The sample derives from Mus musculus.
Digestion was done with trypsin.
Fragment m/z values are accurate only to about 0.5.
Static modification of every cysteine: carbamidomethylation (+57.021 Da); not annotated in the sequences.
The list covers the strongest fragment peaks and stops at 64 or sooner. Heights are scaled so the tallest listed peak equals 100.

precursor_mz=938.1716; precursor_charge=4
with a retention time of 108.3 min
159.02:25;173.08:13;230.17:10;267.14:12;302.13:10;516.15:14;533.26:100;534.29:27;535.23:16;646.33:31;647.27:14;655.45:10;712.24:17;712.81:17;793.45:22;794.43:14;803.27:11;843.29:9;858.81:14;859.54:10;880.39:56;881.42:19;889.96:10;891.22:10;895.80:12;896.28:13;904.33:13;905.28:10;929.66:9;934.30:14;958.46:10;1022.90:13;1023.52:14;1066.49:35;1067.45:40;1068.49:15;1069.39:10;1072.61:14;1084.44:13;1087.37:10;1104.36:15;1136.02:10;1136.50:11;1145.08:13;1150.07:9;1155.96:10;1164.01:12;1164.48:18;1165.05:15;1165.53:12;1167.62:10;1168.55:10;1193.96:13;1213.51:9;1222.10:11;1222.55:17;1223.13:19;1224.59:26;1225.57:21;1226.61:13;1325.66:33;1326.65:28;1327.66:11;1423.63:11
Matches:
* ATFGCHETYKLDGPEEAECTKTGTWSFLPTCR (prob. 0.99)
Mods: only the fixed ones
Precursor mass error: -0.6 ppm
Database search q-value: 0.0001
Residues the ladder does not order: A1-T2, F3-E7, K10-D12, G13-K21, P29-R32
Peak labels:
159.02	imm. W
173.08	b2+
267.14	y4++
302.13	b3-H2O+
533.26	y4+
534.29	y4+ isotope
646.33	y5+
647.27	y5+ isotope
712.24	b12++
793.45	y6+
794.43	y6+ isotope
803.27	b7+
880.39	y7+
881.42	y7+ isotope
904.33	b8+
1066.49	y8+
1067.45	b9+
1068.49	b9+ isotope
1164.48	y20++
1167.62	y9+
1224.59	y10+
1225.57	y10+ isotope
1325.66	y11+
1326.65	y11+ isotope
1423.63	b12+ or y24++